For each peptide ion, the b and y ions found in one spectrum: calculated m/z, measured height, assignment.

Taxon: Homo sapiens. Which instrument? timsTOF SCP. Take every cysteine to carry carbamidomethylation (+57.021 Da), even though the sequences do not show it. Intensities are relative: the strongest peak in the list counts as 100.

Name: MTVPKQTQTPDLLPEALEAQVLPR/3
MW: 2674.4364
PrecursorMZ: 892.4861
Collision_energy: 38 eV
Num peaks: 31
233.0954 50 b2
272.1717 50 y2
332.1638 22 b3
385.2558 84 y3
484.3242 52 y4
508.2657 57 b9++
611.8431 100 y11++
612.3828 44 y5
614.3055 57 b11++
668.3852 58 y12++
670.8476 36 b12++
683.4199 61 y6
685.3702 50 b6
727.3896 96 b13++
782.4407 84 y14++
786.4178 44 b7
812.4625 72 y7
830.9670 23 y15++
840.4373 42 b15++
875.9558 24 b16++
914.4764 36 b8
925.5466 36 y8
932.4979 43 b17++
996.5837 21 y9
1015.5241 43 b9
1125.6262 37 y10
1146.1012 41 b21++
1222.6790 47 y11
1227.6038 9 b11
1340.6879 39 b12
1453.7720 8 b13

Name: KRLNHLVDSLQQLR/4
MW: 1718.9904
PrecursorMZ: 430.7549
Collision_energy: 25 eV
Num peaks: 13
288.2030 85 y2
325.1983 85 b5++
381.7403 56 b6++
416.2616 84 y3
431.2745 64 b7++
488.7880 85 b8++
512.3303 22 b4
532.3040 45 b9++
544.3202 100 y4
588.8460 57 b10++
649.3893 46 b5
762.4733 25 b6
861.5417 19 b7

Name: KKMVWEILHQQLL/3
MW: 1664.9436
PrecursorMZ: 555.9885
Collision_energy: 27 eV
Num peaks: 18
245.1860 15 y2
257.1972 56 b2
337.1964 89 b5++
388.2377 62 b3
401.7177 100 b6++
501.3031 68 y4
583.3312 76 b9++
638.3621 71 y5
639.8639 85 y10++
673.3854 49 b5
705.3841 62 y11++
711.3897 70 b11++
751.4461 36 y6
767.9318 76 b12++
769.4316 54 y12++
864.5302 30 y7
915.5121 98 b7
1028.5962 42 b8

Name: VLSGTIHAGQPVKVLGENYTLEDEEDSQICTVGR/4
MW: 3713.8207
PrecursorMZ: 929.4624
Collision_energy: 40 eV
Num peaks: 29
232.1404 37 y2
331.2088 64 y3
353.1892 43 y6++
390.2242 79 b8++
432.2565 60 y4
458.2609 35 b5
580.8248 32 b12++
592.2872 100 y5
644.8723 39 b13++
647.2906 39 y11++
694.4064 48 b14++
705.3712 45 y6
708.4039 39 b7
750.9485 30 b15++
769.3254 23 y13++
779.4410 21 b8
779.4592 41 b16++
833.4298 39 y7
836.4625 24 b9
901.0020 50 b18++
920.4619 32 y8
964.5211 41 b10
982.5336 32 b19++
1033.0575 26 b20++
1035.4888 41 y9
1089.5995 52 b21++
1154.1208 66 b22++
1160.6422 12 b12
1164.5184 14 y20++

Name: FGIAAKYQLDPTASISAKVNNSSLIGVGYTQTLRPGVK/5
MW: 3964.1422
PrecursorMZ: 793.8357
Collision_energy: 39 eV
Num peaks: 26
318.1812 62 b3
389.2183 14 b4
400.2554 51 y4
460.2554 66 b5
556.3566 53 y5
581.8326 62 y10++
588.3504 65 b6
610.3433 100 y11++
653.3455 34 b12++
659.8775 56 y12++
669.4406 13 y6
688.3882 48 y13++
744.9303 87 y14++
751.4138 12 b7
770.4883 60 y7
801.4723 62 y15++
879.4723 29 b8
898.5469 64 y8
992.5564 49 b9
999.5945 29 y9
1107.5834 27 b10
1151.6475 79 y22++
1162.6578 55 y10
1182.6133 25 b23++
1219.6793 45 y11
1295.6974 48 b25++

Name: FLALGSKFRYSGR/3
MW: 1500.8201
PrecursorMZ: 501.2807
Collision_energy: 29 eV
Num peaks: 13
261.1598 19 b2
319.1725 19 y3
393.2063 12 y6++
457.2538 10 y7++
482.2358 16 y4
500.7698 14 y8++
502.3024 8 b5
529.2805 42 y9++
585.8226 36 y10++
592.3348 17 b10++
621.3411 100 y11++
638.3369 2 y5
677.8831 41 y12++

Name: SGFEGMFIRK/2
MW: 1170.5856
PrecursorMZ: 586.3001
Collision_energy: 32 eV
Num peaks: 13
292.1292 44 b3
303.2139 42 y2
416.2980 40 y3
421.1718 27 b4
478.1932 5 b5
563.3664 75 y4
694.4069 22 y5
751.4283 100 y6
756.3021 26 b7
880.4709 26 y7
1025.4873 9 b9
1027.5393 24 y8
1084.5608 16 y9

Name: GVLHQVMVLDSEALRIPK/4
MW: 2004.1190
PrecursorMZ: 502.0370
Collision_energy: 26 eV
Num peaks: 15
407.2401 52 b4
457.2769 100 y8++
513.3508 36 y4
514.7904 94 y9++
535.2987 65 b5
571.3324 81 y10++
620.8666 95 y11++
626.4348 26 y5
634.3671 55 b6
697.4719 64 y6
765.4076 23 b7
826.5145 12 y7
864.4760 85 b8
868.4798 11 y15++
1028.5735 44 y9

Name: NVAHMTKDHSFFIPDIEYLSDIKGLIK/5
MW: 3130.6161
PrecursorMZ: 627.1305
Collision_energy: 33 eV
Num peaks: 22
260.1969 52 y2
285.1557 41 b3
373.2809 43 y3
422.2146 52 b4
430.3024 14 y4
437.2738 59 y8++
449.2160 39 b8++
553.2551 100 b5
558.3973 22 y5
575.3475 52 y10++
634.7957 58 b11++
639.8688 37 y11++
654.3028 6 b6
696.4109 39 y12++
708.3299 97 b12++
786.5084 19 y7
802.4507 25 y14++
870.9117 53 b15++
873.5404 37 y8
897.4247 16 b8
986.6245 14 y9
1149.6877 35 y10

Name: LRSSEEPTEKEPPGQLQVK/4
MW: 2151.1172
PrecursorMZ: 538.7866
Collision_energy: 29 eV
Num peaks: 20
270.1924 41 b2
287.1532 41 b5++
357.2245 50 b3
385.2320 39 y7++
433.7584 76 y8++
444.2565 29 b4
487.3239 55 y4
573.2991 50 b5
579.2935 42 b10++
615.3824 43 y5
626.8484 33 y11++
643.8148 100 b11++
672.4039 22 y6
677.3723 39 y12++
692.3412 43 b12++
702.3417 59 b6
725.8986 43 y13++
769.4567 50 y7
866.5095 48 y8
995.5520 16 y9

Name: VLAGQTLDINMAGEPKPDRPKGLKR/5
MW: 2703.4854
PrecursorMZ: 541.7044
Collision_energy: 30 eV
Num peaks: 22
284.1969 34 b3
341.2183 4 b4
427.7878 27 y7++
469.2769 37 b5
485.3012 23 y8++
533.8276 100 y9++
570.3246 35 b6
597.8751 18 y10++
601.4144 17 y5
646.4015 86 y11++
683.4086 10 b7
698.4672 29 y6
710.9228 29 y12++
739.4335 22 y13++
774.9521 37 y14++
840.4724 22 y15++
854.5683 9 y7
868.4560 26 b17++
897.4938 21 y16++
911.5197 37 b9
1011.5493 21 y18++
1052.5464 16 b20++